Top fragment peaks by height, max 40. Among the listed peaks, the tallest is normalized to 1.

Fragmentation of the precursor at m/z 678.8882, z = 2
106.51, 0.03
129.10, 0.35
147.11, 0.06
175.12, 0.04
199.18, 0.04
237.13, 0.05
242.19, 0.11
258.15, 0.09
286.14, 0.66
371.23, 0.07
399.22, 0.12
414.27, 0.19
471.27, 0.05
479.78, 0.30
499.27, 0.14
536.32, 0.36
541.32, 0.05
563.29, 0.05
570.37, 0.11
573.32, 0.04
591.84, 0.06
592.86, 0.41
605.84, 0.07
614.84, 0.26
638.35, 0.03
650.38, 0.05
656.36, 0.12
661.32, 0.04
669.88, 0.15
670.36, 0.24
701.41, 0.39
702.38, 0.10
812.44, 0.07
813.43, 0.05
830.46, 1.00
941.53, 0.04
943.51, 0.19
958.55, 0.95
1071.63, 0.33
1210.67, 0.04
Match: GDILKEMRPGLK
Reliability: high
Mods: none | Precursor mass error: +1.7 ppm | Intensity explained: 85% | Cleavages seen: 9 of 11 | Precursor neutral mass: 1355.762 Da
Fragment matches:
| m/z | ion |
|---|---|
| 147.11 | y1 |
| 414.27 | y4 |
| 570.37 | y5 |
| 701.41 | y6 |
| 830.46 | y7 |
| 958.55 | y8 |
| 479.78 | y8^2+ |
| 1071.63 | y9 |
| 536.32 | y9^2+ |
| 592.86 | y10^2+ |
| 650.38 | y11^2+ |
| 286.14 | b3 |
| 399.22 | b4 |
| 656.36 | b6 |
| 943.51 | b8 |
| 1210.67 | b11 |
| 605.84 | b11^2+ |
| 129.10 | y1-H2O |
| 242.19 | y2-H2O |
| 812.44 | y7-H2O |
| 813.43 | y7-NH3 |
| 941.53 | y8-NH3 |
| 471.27 | y8-NH3^2+ |
| 638.35 | b6-H2O |
| 258.15 | a3 |
| 371.23 | a4 |
| 669.88 | parent-H2O^2+ |

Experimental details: Organism(s): Akkermansia muciniphila ATCC BAA-835. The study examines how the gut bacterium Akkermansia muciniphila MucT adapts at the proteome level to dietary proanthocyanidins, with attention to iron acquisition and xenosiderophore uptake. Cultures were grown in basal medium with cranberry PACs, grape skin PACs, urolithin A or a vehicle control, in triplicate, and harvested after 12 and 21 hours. Sample details: strain: MucT (ATCC BAA-835); material: cells; medium: basal medium; treatment: vehicle control; time: 12 h. Proteolysis: trypsin. Fragmentation: HCD; instrument: Orbitrap Exploris 480.